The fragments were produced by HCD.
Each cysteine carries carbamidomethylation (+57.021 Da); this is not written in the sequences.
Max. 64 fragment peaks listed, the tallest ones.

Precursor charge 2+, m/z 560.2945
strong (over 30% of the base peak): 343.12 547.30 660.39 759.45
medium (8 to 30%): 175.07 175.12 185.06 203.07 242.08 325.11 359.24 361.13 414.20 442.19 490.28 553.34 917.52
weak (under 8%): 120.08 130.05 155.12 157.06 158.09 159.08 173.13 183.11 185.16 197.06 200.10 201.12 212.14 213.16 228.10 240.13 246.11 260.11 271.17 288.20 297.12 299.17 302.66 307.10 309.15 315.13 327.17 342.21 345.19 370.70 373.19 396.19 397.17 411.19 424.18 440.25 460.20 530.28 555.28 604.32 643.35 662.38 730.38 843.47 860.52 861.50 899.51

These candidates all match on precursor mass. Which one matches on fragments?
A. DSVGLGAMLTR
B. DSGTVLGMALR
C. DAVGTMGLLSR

Best fit: B

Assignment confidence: 0.99
Fragment annotation:
ion	m/z
y1-17	158.09
int GT	159.08
int TV-28	173.13
a2	175.07
y1	175.12
int TV-18	183.11
b2-18	185.06
int VL-28	185.16
int TV	201.12
b2	203.07
int VL	213.16
int SGT-18	228.10
b3-18	242.08
int SGT	246.11
y2-17	271.17
y2	288.20
y3-17	342.21
b4-18	343.12
y3	359.24
b4	361.13
int LGMA	373.19
b5-18	442.19
b5	460.20
y4	490.28
y5-17	530.28
y5	547.30
b6-18	555.28
y6	660.39
y7	759.45
y8-17	843.47
y9-18	899.51
y9	917.52